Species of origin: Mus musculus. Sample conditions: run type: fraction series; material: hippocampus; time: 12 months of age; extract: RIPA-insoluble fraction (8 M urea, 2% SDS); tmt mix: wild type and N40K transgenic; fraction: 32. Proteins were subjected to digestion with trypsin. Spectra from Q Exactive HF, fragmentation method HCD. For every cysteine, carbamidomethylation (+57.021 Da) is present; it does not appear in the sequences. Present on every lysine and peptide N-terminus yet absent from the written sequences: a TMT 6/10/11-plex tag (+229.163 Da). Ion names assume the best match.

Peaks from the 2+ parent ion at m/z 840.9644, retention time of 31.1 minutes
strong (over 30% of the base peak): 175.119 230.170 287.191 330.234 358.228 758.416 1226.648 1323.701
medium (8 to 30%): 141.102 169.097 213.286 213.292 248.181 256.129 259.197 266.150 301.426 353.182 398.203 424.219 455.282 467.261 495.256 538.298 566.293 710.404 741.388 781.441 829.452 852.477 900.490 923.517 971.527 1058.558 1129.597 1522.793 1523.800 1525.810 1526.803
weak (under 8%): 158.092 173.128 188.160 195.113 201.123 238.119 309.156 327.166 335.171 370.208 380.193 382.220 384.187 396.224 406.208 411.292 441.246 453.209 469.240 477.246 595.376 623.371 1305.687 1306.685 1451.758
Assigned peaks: internal AP-CO = 141.10 | y1-NH3 = 158.09 | internal AP = 169.10 | internal SL-CO = 173.13 | y1 = 175.12 | internal PP = 195.11 | internal SL = 201.12 | whole tag = 230.17 | internal PAS-H2O = 238.12 | internal PAS = 256.13 | a1 = 259.20 | internal APP = 266.15 | b1 = 287.19 | internal PASA = 327.17 | a2 = 330.23 | internal PPAS = 353.18 | b2 = 358.23 | internal PASGA = 384.19 | internal PASAA = 398.20 | internal PPASA = 424.22 | b3 = 455.28 | internal PASAAA = 469.24 | internal PPASAA = 495.26 | a5 = 595.38 | b5 = 623.37 | b6 = 710.40 | y8-NH3 = 741.39 | y8 = 758.42 | b7 = 781.44 | y9 = 829.45 | b8 = 852.48 | y10 = 900.49 | b9 = 923.52 | y11 = 971.53 | y12 = 1058.56 | y13 = 1129.60 | y14 = 1226.65 | y15-H2O = 1305.69 | b14 = 1306.69 | y15 = 1323.70
Sequences that fit:
  GAPPASAAAPASGASLR - very strong, 99%
Modifications: only the fixed ones; Calculated mass: 1679.9158 Da; Mass error: -0.9 ppm; Intensity explained: 77%; Cleavages seen: 11 of 16; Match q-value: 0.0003; Protein: Testis development-related protein (Tdrp, Q8C5P7); Residues: 23-39; Organism: Mus musculus